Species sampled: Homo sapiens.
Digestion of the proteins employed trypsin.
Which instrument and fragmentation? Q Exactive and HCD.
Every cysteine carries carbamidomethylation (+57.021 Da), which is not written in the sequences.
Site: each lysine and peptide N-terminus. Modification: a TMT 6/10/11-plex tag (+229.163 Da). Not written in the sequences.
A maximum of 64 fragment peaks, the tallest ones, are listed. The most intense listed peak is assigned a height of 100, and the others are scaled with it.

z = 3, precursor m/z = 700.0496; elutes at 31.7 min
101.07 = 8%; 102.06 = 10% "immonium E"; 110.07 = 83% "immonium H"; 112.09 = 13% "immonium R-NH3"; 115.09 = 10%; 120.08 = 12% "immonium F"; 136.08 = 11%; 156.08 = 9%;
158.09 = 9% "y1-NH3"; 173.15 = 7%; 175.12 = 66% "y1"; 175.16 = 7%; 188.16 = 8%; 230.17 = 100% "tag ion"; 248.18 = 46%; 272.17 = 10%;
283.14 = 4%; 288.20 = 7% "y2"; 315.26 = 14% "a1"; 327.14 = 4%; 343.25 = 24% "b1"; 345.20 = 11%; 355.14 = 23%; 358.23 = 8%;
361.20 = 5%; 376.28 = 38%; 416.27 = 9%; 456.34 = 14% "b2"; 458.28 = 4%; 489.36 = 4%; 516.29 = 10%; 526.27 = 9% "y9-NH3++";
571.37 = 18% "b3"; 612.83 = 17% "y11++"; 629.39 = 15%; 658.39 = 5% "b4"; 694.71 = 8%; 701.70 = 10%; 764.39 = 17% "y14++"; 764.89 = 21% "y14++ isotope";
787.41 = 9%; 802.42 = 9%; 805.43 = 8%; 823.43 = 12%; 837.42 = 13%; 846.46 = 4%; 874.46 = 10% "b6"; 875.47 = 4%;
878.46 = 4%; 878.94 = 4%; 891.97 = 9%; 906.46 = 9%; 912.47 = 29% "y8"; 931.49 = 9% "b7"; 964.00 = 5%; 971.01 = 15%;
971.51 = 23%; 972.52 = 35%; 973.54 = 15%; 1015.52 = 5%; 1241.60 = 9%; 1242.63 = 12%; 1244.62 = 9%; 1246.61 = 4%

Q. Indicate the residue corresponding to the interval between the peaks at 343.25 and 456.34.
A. The difference is 113.09, which corresponds to leucine or isoleucine (L/I), residue mass 113.08.

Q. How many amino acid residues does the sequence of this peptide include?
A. Residue count: 17.

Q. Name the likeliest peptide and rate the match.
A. LIDSSEGVRPDGFAHIR (confident, 99%)

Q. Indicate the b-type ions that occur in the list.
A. b1, b2, b3, b4, b6 and b7.